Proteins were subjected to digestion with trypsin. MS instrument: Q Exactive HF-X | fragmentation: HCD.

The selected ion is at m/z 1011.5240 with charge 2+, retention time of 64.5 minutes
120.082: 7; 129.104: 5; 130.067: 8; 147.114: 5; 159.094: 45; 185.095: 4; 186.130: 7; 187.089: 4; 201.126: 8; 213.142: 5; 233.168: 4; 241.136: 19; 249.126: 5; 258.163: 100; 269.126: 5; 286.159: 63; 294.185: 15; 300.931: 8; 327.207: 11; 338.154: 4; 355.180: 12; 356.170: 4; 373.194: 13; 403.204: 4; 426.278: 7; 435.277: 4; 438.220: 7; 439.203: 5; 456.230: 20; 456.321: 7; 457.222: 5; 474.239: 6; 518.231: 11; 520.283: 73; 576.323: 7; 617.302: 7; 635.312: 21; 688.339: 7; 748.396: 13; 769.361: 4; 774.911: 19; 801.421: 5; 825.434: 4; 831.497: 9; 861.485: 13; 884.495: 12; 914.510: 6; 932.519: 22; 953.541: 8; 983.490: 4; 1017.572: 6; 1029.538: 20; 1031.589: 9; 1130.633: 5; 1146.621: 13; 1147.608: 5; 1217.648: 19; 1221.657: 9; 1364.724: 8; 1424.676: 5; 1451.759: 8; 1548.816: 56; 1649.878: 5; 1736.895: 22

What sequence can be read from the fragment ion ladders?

Charge 2+ and m/z 1011.5240 put the neutral mass of the precursor at 2021.033 Da.

We read the y series from the C-terminus, starting from water plus a proton (19.018):
y1 147.114: +128.096 = K
y2 294.185: +147.071 = F
y4 520.283: +226.098 = a mass that would fit E + P
y5 635.312: +115.029 = D
y6 748.396: +113.084 = L/I
y7 861.485: +113.089 = L/I
y8 932.519: +71.034 = A
y9 1031.589: +99.070 = V
y10 1146.621: +115.032 = D
y11 1217.648: +71.027 = A
y12 1364.724: +147.076 = F
y13 1451.759: +87.035 = S
y14 1548.816: +97.057 = P
y16 1736.895: +188.079 = a mass that would fit G + M, or S + T
Intact peptide (MH+) less the final y ion: 285.15 = a mass that would fit E + R, or V + W

The b series goes from the N-terminus, and its starting value is a proton (1.007):
b2 286.159: +285.152 = a mass that would fit E + R, or V + W
b3 373.194: +87.035 = S
b4 474.239: +101.045 = T

Reading, N- to C-terminus: {285.152}STPSFADVALLD{226.098}FK (unresolved stretches are given as masses). Mass does not tell L from I, so L stands for either.

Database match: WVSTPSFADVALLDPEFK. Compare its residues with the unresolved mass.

WV accounts for the 285.152 gap (calc. 285.148).
PE accounts for the 226.098 gap (calc. 226.095).
Total: 2021.015 Da calculated, 2021.033 Da from the precursor.

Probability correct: 99%
Interpreted peaks: 147.114 is y1+, 294.185 is y2+, 520.283 is y4+, 635.312 is y5+, 748.396 is y6+, 861.485 is y7+, 932.519 is y8+, 1031.589 is y9+, 1146.621 is y10+, 1217.648 is y11+, 1364.724 is y12+, 1451.759 is y13+, 1548.816 is y14+, 774.911 is y14++, 825.434 is y15++, 1736.895 is y16+, 286.159 is b2+, 373.194 is b3+, 474.239 is b4+, 129.104 is y1-H2O+, 617.302 is y5-H2O+, 914.510 is y8-H2O+, 355.180 is b3-H2O+, 456.230 is b4-H2O+, 258.163 is a2+, 185.095 is int PS, 403.204 is int PSFA, 518.231 is int PSFAD, 120.082 is Imm-F, 159.094 is Imm-W